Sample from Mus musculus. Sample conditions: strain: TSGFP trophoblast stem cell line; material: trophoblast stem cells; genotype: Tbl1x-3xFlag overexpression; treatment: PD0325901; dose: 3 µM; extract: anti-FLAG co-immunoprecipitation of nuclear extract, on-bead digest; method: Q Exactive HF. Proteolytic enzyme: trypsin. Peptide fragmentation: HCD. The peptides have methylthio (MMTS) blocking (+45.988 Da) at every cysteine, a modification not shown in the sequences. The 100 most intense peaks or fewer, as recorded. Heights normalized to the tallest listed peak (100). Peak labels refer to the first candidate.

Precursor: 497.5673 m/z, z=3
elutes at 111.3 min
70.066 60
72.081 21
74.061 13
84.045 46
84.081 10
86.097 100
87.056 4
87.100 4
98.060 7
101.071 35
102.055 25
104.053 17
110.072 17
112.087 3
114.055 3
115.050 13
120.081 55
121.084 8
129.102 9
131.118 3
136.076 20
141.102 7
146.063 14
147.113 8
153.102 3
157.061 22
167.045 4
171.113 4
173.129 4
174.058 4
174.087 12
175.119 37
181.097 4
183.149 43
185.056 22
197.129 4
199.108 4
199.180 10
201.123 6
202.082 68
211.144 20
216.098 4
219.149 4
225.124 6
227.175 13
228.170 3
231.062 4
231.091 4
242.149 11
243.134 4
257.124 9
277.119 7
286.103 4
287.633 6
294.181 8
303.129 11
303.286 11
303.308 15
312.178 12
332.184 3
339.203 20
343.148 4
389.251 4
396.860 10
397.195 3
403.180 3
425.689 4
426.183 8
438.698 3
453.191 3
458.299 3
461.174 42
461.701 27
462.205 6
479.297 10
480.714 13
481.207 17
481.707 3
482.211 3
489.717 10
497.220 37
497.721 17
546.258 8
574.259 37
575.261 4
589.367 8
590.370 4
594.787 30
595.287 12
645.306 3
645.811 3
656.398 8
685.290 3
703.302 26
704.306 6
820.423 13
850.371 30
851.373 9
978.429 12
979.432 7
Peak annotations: y1 at 175.119, y2 at 312.178, y3 at 461.174, y3^2+ at 231.091, y4 at 574.259, y4^2+ at 287.633, y5 at 703.302, y6 at 850.371, y6^2+ at 425.689, y7 at 978.429, y7^2+ at 489.717, y8^2+ at 546.258, y9^2+ at 594.787, y9^3+ at 396.860, y10^2+ at 645.306, b2 at 202.082, b3 at 303.129, y5-H2O at 685.290, y5-H2O^2+ at 343.148, y7-H2O^2+ at 480.714, y7-NH3^2+ at 481.207, b2-NH3 at 185.056, b3-NH3 at 286.103, a2 at 174.087, int TP-CO at 171.113, int TP-H2O at 181.097, int PL-CO at 183.149, int TP at 199.108, int PL at 211.144, int NT at 216.098, int EL-H2O at 225.124, int LQ at 242.149, int EL at 243.134, int FE at 277.119, int PLQ at 339.203, immonium P at 70.066, immonium T at 74.061, immonium E-H2O at 84.045, immonium L/I at 86.097, immonium N at 87.056, immonium Q at 101.071, immonium E at 102.055, immonium H at 110.072, immonium R-NH3 at 112.087, immonium F at 120.081, immonium L/I 13C at 87.100, immonium F 13C at 121.084, y9^3+ 13C at 397.195, y7-NH3^2+ 13C at 481.707, y7-NH3^2+ 13C2 at 482.211, y4 13C at 575.261, y9^2+ 13C at 595.287, y10^2+ 13C at 645.811, y5 13C at 704.306, y6 13C at 851.373, y7 13C at 979.432
Candidates: {"SNTPLQFELCHR": 0.99}
Mods: only the fixed ones | Theoretical neutral mass: 1489.6806 Da | Mass error: -0.4 ppm | Explained intensity: 70% | Bond coverage: 10 of 11 | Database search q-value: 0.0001 | Taxon: Mus musculus | Observed mass: 1489.680 Da